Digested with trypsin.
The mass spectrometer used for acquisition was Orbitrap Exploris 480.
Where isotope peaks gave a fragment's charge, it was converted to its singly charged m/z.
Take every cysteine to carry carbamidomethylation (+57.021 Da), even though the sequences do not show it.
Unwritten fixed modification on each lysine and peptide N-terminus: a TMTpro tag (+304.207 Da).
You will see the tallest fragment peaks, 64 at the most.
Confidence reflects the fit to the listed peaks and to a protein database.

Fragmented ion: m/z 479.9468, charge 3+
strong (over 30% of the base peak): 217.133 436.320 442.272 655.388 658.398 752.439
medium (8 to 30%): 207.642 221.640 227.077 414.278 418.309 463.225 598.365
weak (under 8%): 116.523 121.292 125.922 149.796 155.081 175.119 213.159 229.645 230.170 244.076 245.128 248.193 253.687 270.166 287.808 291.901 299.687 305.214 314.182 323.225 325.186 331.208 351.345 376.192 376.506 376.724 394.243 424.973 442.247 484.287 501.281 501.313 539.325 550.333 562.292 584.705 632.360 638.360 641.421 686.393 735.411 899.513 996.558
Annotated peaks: 175.119 y1; 331.208 y3; 501.313 y5; 598.365 y6; 299.687 y6^2; 655.388 y7; 752.439 y8; 376.724 y8^2; 899.513 y9; 996.558 y10; 442.272 b1; 221.640 b1^2; 539.325 b2; 270.166 b2^2; 686.393 b3; 632.360 b10^2; 314.182 y3-NH3; 484.287 y5-NH3; 638.360 y7-NH3; 735.411 y8-NH3; 414.278 a1; 658.398 a3; 155.081 int(PG); 217.133 int(PF-CO); 245.128 int(PF); 325.186 int(GPGL); 305.214 cleaved tag
Top hit: HPFPGPGLGVR, very high, 99%
Formula: C61[13C]7H105N17[15N]2O15 | Cleavages seen: 8 of 10 | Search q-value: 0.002 | Observed mass: 1436.819 Da | Order taken from the database: G7-L8, G9-V10